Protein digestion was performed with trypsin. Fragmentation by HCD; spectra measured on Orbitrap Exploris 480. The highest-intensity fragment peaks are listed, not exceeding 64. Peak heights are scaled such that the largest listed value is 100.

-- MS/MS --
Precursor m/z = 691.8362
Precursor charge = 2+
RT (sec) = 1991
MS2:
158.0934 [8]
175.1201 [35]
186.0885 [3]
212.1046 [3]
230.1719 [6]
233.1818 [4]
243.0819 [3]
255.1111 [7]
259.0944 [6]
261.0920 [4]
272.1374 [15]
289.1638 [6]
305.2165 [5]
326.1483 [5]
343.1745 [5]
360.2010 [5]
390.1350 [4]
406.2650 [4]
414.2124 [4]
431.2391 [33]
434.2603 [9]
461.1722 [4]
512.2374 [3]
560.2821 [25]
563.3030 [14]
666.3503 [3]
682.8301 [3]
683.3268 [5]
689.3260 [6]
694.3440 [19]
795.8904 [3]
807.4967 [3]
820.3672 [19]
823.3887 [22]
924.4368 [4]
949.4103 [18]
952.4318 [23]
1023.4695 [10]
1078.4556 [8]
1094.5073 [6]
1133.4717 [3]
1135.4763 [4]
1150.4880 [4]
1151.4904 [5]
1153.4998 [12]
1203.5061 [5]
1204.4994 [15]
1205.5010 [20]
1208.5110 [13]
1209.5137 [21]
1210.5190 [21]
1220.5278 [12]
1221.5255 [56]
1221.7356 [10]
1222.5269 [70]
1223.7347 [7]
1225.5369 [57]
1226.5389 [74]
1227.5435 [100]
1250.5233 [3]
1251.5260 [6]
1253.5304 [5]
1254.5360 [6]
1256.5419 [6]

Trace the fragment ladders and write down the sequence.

With m/z 691.8362 and charge 2+, the precursor has a neutral mass of 1381.658 Da.

y ladder, read from the C-terminal end, beginning with water plus a proton (19.018):
y1 175.1201: +156.1023 = R
y2 289.1638: +114.0437 = N
y3 360.2010: +71.0372 = A
y4 431.2391: +71.0381 = A
y5 560.2821: +129.0430 = E
y6 689.3260: +129.0439 = E
y7 820.3672: +131.0412 = M
y8 949.4103: +129.0431 = E
How far from the last y ion to MH+? 433.25 = E with the terminal +304.21

Reading from the N-terminal end, the b series starts at a proton (1.007):
b1 434.2603: +433.2530 = E with the terminal +304.21
b2 563.3030: +129.0427 = E
b3 694.3440: +131.0410 = M
b4 823.3887: +129.0447 = E
b5 952.4318: +129.0431 = E
b6 1023.4695: +71.0377 = A
b7 1094.5073: +71.0378 = A
Whole peptide (MH+, less water) minus the last b ion: 270.15 = a mass that would fit N + R

Matched to [TMTpro]-EEMEEAANR, 1381.647 Da calc.

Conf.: secure
Fragment matches:
175.1201 y1
289.1638 y2
360.2010 y3
431.2391 y4
560.2821 y5
689.3260 y6
820.3672 y7
949.4103 y8
434.2603 b1
563.3030 b2
694.3440 b3
823.3887 b4
952.4318 b5
1023.4695 b6
1094.5073 b7
158.0934 y1-NH3
272.1374 y2-NH3
343.1745 y3-NH3
414.2124 y4-NH3
406.2650 a1
666.3503 a3
924.4368 a5
682.8301 prec-H2O++
683.3268 prec-NH3++
390.1350 int(EME)
461.1722 int(MEEA)
305.2165 tag ion